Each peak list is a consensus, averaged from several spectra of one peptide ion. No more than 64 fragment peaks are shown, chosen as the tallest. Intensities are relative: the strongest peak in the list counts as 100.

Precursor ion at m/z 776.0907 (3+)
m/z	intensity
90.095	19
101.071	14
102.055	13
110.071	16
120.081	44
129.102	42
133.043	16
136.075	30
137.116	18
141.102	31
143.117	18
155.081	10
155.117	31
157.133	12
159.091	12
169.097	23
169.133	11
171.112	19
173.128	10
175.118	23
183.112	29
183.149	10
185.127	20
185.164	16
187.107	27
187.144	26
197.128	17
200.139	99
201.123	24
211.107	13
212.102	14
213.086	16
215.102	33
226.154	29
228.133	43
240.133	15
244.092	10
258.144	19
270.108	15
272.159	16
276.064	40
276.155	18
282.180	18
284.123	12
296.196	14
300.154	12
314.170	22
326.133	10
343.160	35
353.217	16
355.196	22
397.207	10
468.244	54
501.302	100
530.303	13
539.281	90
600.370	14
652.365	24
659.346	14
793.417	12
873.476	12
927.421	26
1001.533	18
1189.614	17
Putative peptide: NIDVVLTIC[Carbamidomethyl]DLLDEIVPKEK [90%]
Mods: carbamidomethylation on C9; Formula: C103H176N24O34S; Calculated monoisotopic mass: 2325.2502 Da; Intensity explained: 31%; Cleavages seen: 5 of 19; Source protein: dTDP-glucose 4,6-dehydratase 1 (rfbB, P37759); Location: 266-285
Ions assigned:
90.095	19	?
101.071	14	?
102.055	13	immonium E
110.071	16	?
120.081	44	?
129.102	42	y1-H2O+
133.043	16	immonium C(cam)
136.075	30	?
137.116	18	?
141.102	31	?
143.117	18	?
155.081	10	?
155.117	31	?
157.133	12	?
159.091	12	?
169.097	23	?
169.133	11	?
171.112	19	?
173.128	10	?
175.118	23	?
183.112	29	?
183.149	10	?
185.127	20	?
185.164	16	?
187.107	27	?
187.144	26	?
197.128	17	?
200.139	99	a2+
201.123	24	?
211.107	13	b2-NH3+
212.102	14	?
213.086	16	?
215.102	33	?
226.154	29	?
228.133	43	b2+
240.133	15	?
244.092	10	?
258.144	19	y2-H2O+
270.108	15	?
272.159	16	?
276.064	40	?
276.155	18	y2+
282.180	18	?
284.123	12	?
296.196	14	?
300.154	12	?
314.170	22	int. DVV
326.133	10	b3-NH3+
343.160	35	b3+
353.217	16	?
355.196	22	int. PKE
397.207	10	?
468.244	54	?
501.302	100	y4+
530.303	13	?
539.281	90	?
600.370	14	y5+
652.365	24	?
659.346	14	?
793.417	12	?
873.476	12	?
927.421	26	?
1001.533	18	?
1189.614	17	?

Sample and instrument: The sample was sourced from Escherichia coli. Fragmentation used: HCD.